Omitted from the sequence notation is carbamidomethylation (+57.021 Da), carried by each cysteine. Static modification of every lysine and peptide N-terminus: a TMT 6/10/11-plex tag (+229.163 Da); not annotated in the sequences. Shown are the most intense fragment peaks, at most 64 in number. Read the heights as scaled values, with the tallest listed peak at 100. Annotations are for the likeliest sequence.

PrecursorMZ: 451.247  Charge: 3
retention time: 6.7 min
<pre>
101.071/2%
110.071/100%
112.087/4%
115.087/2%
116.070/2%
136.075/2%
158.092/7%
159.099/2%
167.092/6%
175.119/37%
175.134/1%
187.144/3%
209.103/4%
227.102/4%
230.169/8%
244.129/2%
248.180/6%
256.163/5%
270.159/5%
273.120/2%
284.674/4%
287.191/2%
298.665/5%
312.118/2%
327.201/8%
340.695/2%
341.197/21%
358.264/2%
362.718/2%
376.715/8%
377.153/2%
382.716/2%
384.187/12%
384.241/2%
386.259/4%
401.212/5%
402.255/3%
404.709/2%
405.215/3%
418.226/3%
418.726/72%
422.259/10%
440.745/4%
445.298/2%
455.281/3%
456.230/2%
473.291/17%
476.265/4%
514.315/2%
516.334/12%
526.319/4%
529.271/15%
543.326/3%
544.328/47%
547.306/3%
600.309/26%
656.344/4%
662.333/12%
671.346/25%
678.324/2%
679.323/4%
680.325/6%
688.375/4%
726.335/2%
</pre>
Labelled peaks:
  175.119 y1 +R
  401.212 y3 +PE
  529.271 y5 +GA
  600.309 y6 +A
  671.346 y7 +A
  404.709 y8 2+ +H
  287.191 b1 +G
  386.259 b2 +V
  473.291 b3 +S
  544.328 b4 +A
  341.197 b5 2+ +H
  376.715 b6 2+ +A
  440.745 b8 2+ +AG
  476.265 b9 2+ +A
  158.092 y1-NH3
  384.187 y3-NH3
  455.281 b3-H2O
  526.319 b4-H2O
  358.264 a2
  445.298 a3
  516.334 a4
  209.103 internal AH
  227.102 internal PE
  110.071 Imm-H
  112.087 Imm-R-NH3
  230.169 intact tag
Peptide: GVSAHAAGAPER (confidence 0.99)
Modifications: only the fixed ones
Monoisotopic mass: 1350.7207 Da
Bond coverage: 10 of 11
Order taken from the database: P10-E11

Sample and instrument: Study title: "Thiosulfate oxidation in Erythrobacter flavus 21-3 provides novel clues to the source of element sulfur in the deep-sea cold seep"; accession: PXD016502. The sample under study is from Qipengyuania flava. Conditions of this sample: strain: 21-3; genome: CP032228; material: cells; genotype: wild type; medium: 2216E marine broth in artificial seawater. Proteolytic enzyme: trypsin. Instrument and fragmentation method: Q Exactive Plus, HCD.